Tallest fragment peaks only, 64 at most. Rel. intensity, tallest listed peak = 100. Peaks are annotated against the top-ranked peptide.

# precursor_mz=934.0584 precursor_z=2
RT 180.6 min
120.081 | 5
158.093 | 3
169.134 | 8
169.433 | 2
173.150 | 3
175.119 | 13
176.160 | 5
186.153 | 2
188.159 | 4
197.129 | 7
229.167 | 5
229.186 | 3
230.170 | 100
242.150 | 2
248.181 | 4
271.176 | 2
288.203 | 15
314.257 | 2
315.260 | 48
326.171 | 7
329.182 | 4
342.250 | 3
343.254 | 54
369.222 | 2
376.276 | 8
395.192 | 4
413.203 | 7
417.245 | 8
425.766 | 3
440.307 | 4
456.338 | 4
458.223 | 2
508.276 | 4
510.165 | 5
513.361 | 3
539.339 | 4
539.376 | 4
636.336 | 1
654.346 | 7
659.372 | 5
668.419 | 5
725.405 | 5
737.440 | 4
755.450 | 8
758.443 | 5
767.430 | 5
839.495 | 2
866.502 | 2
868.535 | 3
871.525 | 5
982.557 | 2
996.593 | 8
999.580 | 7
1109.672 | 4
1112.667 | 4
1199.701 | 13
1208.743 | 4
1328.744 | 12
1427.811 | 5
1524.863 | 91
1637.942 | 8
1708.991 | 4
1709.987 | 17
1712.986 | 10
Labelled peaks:
ion	m/z
y1+	175.119
y2+	288.203
y3+	417.245
y5+	659.372
y6+	758.443
y7+	871.525
y8+	999.580
y9+	1112.667
y10+	1199.701
y11+	1328.744
y12+	1427.811
y13+	1524.863
b1+	343.254
b2+	440.307
b3+	539.376
b4+	668.419
b5+	755.450
b6+	868.535
b7+	996.593
b8+	1109.672
b9+	1208.743
y1-NH3+	158.093
y2-NH3+	271.176
y8-NH3+	982.557
b5-H2O+	737.440
a1+	315.260
internal-PV-CO	169.134
internal-PV	197.129
internal-IQ	242.150
internal-PVE	326.171
internal-SIQ	329.182
internal-PVES	413.203
internal-ESIQ	458.223
internal-PVESIQ	654.346
cleaved tag	230.170
Call: (+229.16)-LPVESIQIVLEELR (confidence 99%)
PTMs: a TMT 6/10/11-plex tag on the N-terminus
Monoisotopic mass: 1866.1029 Da
Intensity explained: 79%
Cleavages seen: 12 of 13
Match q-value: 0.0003
Protein: Vacuolar protein-sorting-associated protein 25 (VPS25, Q9BRG1)
Residues the ladder does not order: L10-E11

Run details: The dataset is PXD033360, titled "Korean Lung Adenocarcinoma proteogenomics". Origin (species): Homo sapiens. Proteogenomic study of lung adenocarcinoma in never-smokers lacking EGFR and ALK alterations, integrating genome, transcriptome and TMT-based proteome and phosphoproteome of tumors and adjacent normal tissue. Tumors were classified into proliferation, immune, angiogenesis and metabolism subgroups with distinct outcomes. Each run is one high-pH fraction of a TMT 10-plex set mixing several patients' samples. Conditions of this sample: material: lung tissue; clinical group: never-smoker lung adenocarcinoma without EGFR or ALK alteration; extract: tryptic peptides, high-pH reversed-phase fraction, global proteome; fraction: 8. The digesting enzyme was trypsin. Spectra were acquired by HCD fragmentation; the instrument was Q Exactive.